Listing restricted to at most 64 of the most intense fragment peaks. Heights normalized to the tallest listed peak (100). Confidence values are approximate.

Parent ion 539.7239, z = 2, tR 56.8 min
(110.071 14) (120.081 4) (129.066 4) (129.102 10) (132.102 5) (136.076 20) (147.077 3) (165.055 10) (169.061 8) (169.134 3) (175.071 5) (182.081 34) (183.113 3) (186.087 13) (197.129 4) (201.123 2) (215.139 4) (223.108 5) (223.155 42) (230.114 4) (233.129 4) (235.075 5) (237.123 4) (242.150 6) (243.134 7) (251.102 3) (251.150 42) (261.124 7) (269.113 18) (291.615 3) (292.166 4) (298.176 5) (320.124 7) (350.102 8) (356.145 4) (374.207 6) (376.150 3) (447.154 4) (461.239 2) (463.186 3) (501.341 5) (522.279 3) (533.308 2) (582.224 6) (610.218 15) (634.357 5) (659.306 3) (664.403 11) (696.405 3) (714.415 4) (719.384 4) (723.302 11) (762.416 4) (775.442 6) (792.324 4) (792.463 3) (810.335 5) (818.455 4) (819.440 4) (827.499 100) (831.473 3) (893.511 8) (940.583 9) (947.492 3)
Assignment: M[+15.9949]SDPYLSSY
Estimated confidence: 99%
Monoisotopic mass: 1077.4325 Da | Intensity explained: 27% | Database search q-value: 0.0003 | Protein: YTH domain-containing family protein 1 (YTHDF1, Q9BYJ9)
Ions assigned:
* 182.081 = y1
* 269.113 = y2
* 356.145 = y3
* 235.075 = b2
* 350.102 = b3
* 447.154 = b4
* 610.218 = b5
* 723.302 = b6
* 810.335 = b7
* 251.102 = y2-18
* 659.306 = b6-64
* 792.324 = b7-18
* 582.224 = a5
* 374.207 = internal PYL
* 376.150 = internal DPY
* 461.239 = internal PYLS
* 136.076 = imm Y

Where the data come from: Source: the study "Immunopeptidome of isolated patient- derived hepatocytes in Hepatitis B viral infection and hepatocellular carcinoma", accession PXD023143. The sample was obtained from Homo sapiens. The study maps HLA class I peptides presented by primary hepatocytes isolated from liver tissue of patients with HBV infection and/or hepatocellular carcinoma, to find HBV-derived and tumour-associated antigen peptides for immunotherapy. Hepatocytes from tumour-free and tumour tissues were isolated without perfusion, HLA-I complexes were immunoprecipitated, and the eluted peptides were identified by LC-MS/MS. Sample conditions: extract: HLA-I bound peptides (immunoprecipitation). The peptides were measured without protease digestion. MS2 spectra: HCD, acquired on Orbitrap Fusion Lumos.